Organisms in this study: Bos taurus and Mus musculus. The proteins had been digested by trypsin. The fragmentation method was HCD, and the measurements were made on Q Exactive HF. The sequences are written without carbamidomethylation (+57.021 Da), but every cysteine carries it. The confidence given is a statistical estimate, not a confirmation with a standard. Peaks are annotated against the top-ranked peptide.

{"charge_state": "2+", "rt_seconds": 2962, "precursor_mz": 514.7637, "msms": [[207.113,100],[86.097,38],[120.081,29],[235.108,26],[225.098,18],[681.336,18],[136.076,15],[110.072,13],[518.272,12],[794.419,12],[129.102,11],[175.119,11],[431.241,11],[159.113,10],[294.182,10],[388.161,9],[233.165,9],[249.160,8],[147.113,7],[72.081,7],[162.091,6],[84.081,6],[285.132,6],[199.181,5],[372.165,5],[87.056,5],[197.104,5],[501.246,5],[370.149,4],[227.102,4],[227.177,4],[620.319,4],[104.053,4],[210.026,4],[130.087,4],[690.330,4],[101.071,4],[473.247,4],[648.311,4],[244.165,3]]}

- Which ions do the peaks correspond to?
  147.113: y(1) +K | 294.182: y(2) +F | 431.241: y(3) +H | 518.272: y(4) +S | 681.336: y(5) +Y | 794.419: y(6) +L | 235.108: b(2) +SF | 129.102: y(1)-H2O | 130.087: y(1)-NH3 | 501.246: y(4)-NH3 | 207.113: a(2) | 197.104: SH-CO internal | 225.098: SH internal | 285.132: HF internal | 370.149: YSH-H2O internal | 372.165: SHF internal | 388.161: YSH internal | 84.081: imm K-NH3 | 86.097: imm L/I | 110.072: imm H | 120.081: imm F | 136.076: imm Y

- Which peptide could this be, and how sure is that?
  SFLYSHFK (confidence 99%)

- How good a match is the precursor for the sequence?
  The theoretical value, m/z 514.7636, yields a relative error of +0.1 ppm.